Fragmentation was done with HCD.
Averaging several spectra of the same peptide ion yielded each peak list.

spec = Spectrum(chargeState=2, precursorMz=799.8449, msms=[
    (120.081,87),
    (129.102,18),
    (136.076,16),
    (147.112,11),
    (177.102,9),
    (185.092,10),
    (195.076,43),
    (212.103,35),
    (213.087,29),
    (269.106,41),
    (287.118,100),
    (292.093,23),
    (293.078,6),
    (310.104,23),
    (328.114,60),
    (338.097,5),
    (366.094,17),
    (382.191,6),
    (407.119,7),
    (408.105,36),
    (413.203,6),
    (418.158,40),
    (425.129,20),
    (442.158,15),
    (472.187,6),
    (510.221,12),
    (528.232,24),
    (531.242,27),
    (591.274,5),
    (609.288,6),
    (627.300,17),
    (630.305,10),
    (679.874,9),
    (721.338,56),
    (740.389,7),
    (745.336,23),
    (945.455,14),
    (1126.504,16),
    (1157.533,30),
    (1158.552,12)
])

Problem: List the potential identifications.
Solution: NPDDPDTVDVIMHM
Confidence: 0.99

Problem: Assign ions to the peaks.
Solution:
  287.118 y2
  418.158 y3
  531.242 y4
  630.305 y5
  745.336 y6
  945.455 y8
  1157.533 y10
  212.103 b2
  442.158 b4
  269.106 y2-H2O
  195.076 b2-NH3
  310.104 b3-NH3
  425.129 b4-NH3
  185.092 internal-PD-CO
  213.087 internal-PD
  328.114 internal-PDD
  382.191 internal-IMH
  413.203 internal-PDTV
  528.232 internal-PDTVD
  627.300 internal-PDTVDV
  1158.552 y10 13C

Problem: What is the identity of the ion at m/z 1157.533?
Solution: At m/z 1157.533 the ion is y10, which denotes the last 10 residues (PDTVDVIMHM), charge 1+.

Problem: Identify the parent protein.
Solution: Filaggrin-2 (FLG2, Q5D862), residues 47 to 60.